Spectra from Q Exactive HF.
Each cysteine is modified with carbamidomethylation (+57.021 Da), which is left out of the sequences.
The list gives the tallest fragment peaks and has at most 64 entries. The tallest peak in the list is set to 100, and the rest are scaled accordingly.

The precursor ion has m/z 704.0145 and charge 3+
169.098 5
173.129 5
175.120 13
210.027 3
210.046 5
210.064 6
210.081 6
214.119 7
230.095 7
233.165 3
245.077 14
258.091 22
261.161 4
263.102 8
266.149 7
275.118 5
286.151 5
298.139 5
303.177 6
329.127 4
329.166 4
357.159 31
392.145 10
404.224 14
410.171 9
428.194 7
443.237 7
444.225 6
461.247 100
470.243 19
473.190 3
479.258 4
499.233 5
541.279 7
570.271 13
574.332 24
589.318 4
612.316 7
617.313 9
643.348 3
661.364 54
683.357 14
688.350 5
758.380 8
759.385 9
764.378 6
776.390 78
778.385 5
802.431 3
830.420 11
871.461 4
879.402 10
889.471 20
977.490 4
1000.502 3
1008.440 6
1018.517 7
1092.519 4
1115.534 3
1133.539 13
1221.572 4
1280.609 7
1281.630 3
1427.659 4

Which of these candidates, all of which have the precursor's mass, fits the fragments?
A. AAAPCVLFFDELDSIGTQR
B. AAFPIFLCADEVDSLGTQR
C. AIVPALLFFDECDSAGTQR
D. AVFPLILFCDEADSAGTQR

A - AAAPCVLFFDELDSIGTQR.

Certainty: 0.99
Labelled peaks: AP internal at 169.098, y1 at 175.120, b3 at 214.119, PC-CO internal at 230.095, LF-CO internal at 233.165, DE internal at 245.077, PC internal at 258.091, LF internal at 261.161, FD internal at 263.102, y2-NH3 at 286.151, y2 at 303.177, APC internal at 329.127, PCV internal at 357.159, FDE internal at 392.145, y3 at 404.224, FFD internal at 410.171, APCV internal at 428.194, y4-H2O at 443.237, y4-NH3 at 444.225, y4 at 461.247, PCVL internal at 470.243, DELD internal at 473.190, b6 at 570.271, y5 at 574.332, PCVLF internal at 617.313, y6-H2O at 643.348, y6 at 661.364, b7 at 683.357, y7-H2O at 758.380, PCVLFF internal at 764.378, y7 at 776.390, a8 at 802.431, b8 at 830.420, y8-H2O at 871.461, y8 at 889.471, b9 at 977.490, y9-H2O at 1000.502, y9 at 1018.517, b10 at 1092.519, y10-H2O at 1115.534, y10 at 1133.539, b11 at 1221.572, y11 at 1280.609, y11+i at 1281.630